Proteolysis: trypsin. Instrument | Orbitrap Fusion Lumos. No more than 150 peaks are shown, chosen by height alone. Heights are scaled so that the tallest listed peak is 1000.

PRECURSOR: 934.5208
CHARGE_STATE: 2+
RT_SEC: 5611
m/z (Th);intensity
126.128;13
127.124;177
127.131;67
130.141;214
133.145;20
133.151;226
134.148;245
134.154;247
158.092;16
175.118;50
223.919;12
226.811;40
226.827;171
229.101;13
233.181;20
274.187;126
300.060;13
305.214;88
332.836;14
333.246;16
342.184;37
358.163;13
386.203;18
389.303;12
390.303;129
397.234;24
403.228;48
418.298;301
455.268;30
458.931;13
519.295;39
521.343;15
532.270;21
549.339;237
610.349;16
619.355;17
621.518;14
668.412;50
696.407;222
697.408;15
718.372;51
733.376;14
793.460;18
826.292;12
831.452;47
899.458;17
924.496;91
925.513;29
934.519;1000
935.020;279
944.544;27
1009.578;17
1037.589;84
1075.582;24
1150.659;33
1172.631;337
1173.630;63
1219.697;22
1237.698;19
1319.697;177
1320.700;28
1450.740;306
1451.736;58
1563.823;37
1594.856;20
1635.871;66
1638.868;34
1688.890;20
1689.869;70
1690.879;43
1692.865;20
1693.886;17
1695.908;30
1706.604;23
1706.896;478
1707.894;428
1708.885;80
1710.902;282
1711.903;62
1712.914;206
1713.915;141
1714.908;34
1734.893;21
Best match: [+304.2071]-IMFPMIISVEEVR
Conf.: 0.99
Elemental formula: C79[13C]7H143N17[15N]2O22S2; Monoisotopic mass: 1867.0272 Da; Bonds covered: 12 of 12; Neutral mass: 1867.027 Da; Residues whose order the peaks leave open: none
Labelled peaks: 126.128 (reporter ion), 127.124 (reporter ion), 127.131 (reporter ion), 130.141 (reporter ion), 133.145 (reporter ion), 133.151 (reporter ion), 134.148 (reporter ion), 134.154 (reporter ion), 158.092 (y1-NH3), 175.118 (y1), 229.101 (PM internal), 274.187 (y2), 305.214 (tag ion), 342.184 (PMI internal), 386.203 (y3-NH3), 390.303 (a1), 403.228 (y3), 418.298 (b1), 455.268 (PMII internal), 521.343 (a2), 532.270 (y4), 549.339 (b2), 668.412 (a3), 696.407 (b3), 697.408 (b3 13C), 718.372 (y6), 793.460 (b4), 831.452 (y7), 924.496 (b5), 925.513 (precursor-H2O++), 934.519 (precursor++), 935.020 (precursor++ 13C), 944.544 (y8), 1037.589 (b6), 1075.582 (y9), 1150.659 (b7), 1172.631 (y10), 1173.630 (y10 13C), 1219.697 (b8-H2O), 1237.698 (b8), 1319.697 (y11), 1320.700 (y11 13C), 1450.740 (y12), 1451.736 (y12 13C), 1594.856 (b11)